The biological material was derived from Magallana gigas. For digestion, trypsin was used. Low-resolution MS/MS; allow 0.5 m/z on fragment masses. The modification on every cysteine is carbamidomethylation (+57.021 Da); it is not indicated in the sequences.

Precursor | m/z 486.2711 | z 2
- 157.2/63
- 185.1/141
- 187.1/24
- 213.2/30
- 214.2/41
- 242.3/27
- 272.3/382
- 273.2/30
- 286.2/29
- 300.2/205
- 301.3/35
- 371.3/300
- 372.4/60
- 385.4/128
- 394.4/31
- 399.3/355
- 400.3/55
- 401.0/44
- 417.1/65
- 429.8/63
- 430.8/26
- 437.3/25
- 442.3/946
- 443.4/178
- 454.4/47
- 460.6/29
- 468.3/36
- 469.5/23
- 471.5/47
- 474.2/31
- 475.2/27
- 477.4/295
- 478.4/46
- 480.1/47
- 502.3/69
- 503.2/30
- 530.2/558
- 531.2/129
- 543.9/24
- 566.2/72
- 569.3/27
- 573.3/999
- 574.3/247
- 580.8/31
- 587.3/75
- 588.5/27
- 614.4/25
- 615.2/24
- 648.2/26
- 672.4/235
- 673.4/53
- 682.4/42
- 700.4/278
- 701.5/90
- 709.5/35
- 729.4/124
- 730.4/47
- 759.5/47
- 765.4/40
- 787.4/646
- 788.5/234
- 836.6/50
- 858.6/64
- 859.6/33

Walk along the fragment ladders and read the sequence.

Precursor m/z 486.2711, charge 2+, neutral mass 970.528 Da.

y series read C-terminus first; origin at water plus a proton (19.018):
y2 272.3: +253.3 = possibly P + R
y3 385.4: +113.1 = L/I
y4 442.3: +56.9 = G
y5 573.3: +131.0 = M
y6 672.4: +99.1 = V
y7 787.4: +115.0 = D
y8 858.6: +71.2 = A
Last y ion to whole peptide (MH+): 112.9 = L/I

b series | from N-terminus | start H+ (1.007):
b2 185.1: +184.1 = possibly A + L/I, or P + S
b3 300.2: +115.1 = D
b4 399.3: +99.1 = V
b5 530.2: +130.9 = M
b6 587.3: +57.1 = G
b7 700.4: +113.1 = L/I
Taking water and the last b ion from MH+ leaves 253.1 = possibly P + R

What the steps support is LADVMGL[253.3 Da]; they leave the rest open. Read L as L or I.

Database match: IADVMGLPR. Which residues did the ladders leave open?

253.3: PR, 253.154 by calculation
Calculated mass 970.527 Da; observed 970.528 Da.

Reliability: 99%
Peak annotations: b(2) at 185.1, y(2) at 272.3, b(3) at 300.2, y(3) at 385.4, b(4) at 399.3, b(4) iso1 at 400.3, y(4) at 442.3, y(4) iso1 at 443.4, p-H2O(2+) at 477.4, a(5) at 502.3, b(5) at 530.2, b(5) iso1 at 531.2, b(6)-H2O at 569.3, y(5) at 573.3, y(5) iso1 at 574.3, b(6) at 587.3, b(6) iso1 at 588.5, y(6) at 672.4, y(6) iso1 at 673.4, b(7)-H2O at 682.4, b(7) at 700.4, b(7) iso1 at 701.5, y(7) at 787.4, y(7) iso1 at 788.5, y(8) at 858.6, y(8) iso1 at 859.6